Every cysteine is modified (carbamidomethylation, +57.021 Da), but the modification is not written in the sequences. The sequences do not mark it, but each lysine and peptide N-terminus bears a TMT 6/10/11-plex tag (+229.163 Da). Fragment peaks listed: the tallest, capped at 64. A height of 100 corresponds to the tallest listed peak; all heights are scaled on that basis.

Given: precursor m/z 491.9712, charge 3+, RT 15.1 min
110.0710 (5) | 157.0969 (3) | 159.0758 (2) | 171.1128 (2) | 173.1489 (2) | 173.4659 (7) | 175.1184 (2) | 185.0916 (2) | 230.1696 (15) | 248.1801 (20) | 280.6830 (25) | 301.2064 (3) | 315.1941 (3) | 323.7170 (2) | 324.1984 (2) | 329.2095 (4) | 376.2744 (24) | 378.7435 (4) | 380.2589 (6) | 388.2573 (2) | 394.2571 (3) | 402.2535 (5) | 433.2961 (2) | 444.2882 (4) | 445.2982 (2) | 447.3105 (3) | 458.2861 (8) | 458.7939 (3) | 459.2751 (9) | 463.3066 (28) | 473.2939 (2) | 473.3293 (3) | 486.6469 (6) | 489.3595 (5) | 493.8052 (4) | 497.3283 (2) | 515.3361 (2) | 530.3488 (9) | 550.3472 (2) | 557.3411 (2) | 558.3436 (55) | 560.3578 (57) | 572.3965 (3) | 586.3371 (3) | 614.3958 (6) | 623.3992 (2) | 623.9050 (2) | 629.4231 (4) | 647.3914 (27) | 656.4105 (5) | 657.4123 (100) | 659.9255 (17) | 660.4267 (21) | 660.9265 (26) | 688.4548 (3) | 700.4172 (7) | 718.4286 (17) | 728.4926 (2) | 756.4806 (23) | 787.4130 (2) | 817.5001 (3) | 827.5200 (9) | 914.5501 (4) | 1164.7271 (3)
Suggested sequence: ATGVVVASPSK (confidence 0.99)
Mods: only the fixed ones; Calculated monoisotopic mass: 1472.8968 Da; Precursor mass error: -3.4 ppm; Matched intensity: 68%; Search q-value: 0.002; Taxon: Chaetomium thermophilum; Measured neutral mass: 1472.892 Da; Termini: one end was not made by the enzyme; Stretches of unproven order: none
Fragment assignments: 376.2744 y1; 463.3066 y2; 560.3578 y3; 280.6830 y3(2+); 647.3914 y4; 324.1984 y4(2+); 718.4286 y5; 817.5001 y6; 301.2064 b1; 402.2535 b2; 459.2751 b3; 558.3436 b4; 657.4123 b5; 756.4806 b6; 827.5200 b7; 914.5501 b8; 445.2982 y2-H2O; 315.1941 y4-H2O(2+); 700.4172 y5-H2O; 530.3488 a4; 157.0969 GV internal; 159.0758 TG internal; 171.1128 VA internal; 185.0916 SP internal; 230.1696 intact tag

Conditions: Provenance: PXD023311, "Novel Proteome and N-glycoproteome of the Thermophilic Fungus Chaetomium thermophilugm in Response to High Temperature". Source organism: Thermochaetoides thermophila. Experimental condition: strain: CGMCC 3.17990; material: mycelium; medium: CCM medium; time: 3 days growth; temperature: 30, 50 and 55 °C mixed in one TMT set; fraction: 17. For digestion, trypsin was used. The fragmentation method was HCD, and the measurements were made on Q Exactive Plus.